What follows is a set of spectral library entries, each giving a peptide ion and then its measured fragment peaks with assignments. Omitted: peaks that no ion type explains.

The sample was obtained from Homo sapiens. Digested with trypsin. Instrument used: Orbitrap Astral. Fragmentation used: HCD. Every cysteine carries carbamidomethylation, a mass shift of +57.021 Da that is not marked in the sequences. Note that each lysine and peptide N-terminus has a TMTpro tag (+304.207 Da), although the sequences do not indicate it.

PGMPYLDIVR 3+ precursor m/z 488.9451
136.075 5 imm(Y)
158.092 2 y1-17
175.119 13 y1
201.124 1 internal LD-28
213.159 3 internal IV
229.117 6 internal LD
233.128 33 internal PY-28
257.160 7 y2-17
261.123 11 internal PY
274.187 3 y2
305.214 10 tag ion
328.187 2 internal DIV
342.202 3 internal LDI
370.244 2 y3-17
387.271 24 y3
389.724 1 y6^2
392.180 4 internal YLD
431.293 6 a2
438.251 13 y7^2
459.289 100 b2
485.272 2 y4-17
502.296 25 y4
505.262 2 internal YLDI
562.332 32 a3
590.328 57 b3
615.381 45 y5
778.443 30 y6
850.446 9 b5
875.498 39 y7
Chance of being right: 99%

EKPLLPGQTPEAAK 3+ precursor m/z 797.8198
227.101 14 internal PE
283.140 21 internal PGQ
298.138 7 internal PEA
305.214 14 tag ion
369.175 6 internal PEAA
384.188 10 internal PGQT
410.247 11 y5^2
433.786 15 b2^2
434.257 12 b1
451.322 32 y1
460.774 6 y6^2
522.356 36 y2
538.851 53 b4^2
593.393 38 y3
595.393 68 b5^2
601.841 11 y9^2
643.445 10 internal KPL
672.435 12 b7^2
704.423 5 y4-18
722.436 24 y4
736.461 18 b8^2
756.533 8 internal KPLL
786.982 9 b9^2
791.820 14 precursor-18^3
819.487 100 y5
866.559 16 b2
920.538 24 y6
1048.596 6 y7
1076.690 23 b4
1105.618 7 y8
1184.654 6 y9-18
1189.783 49 b5
1202.668 27 y9
1525.891 5 y12
Chance of being right: 99%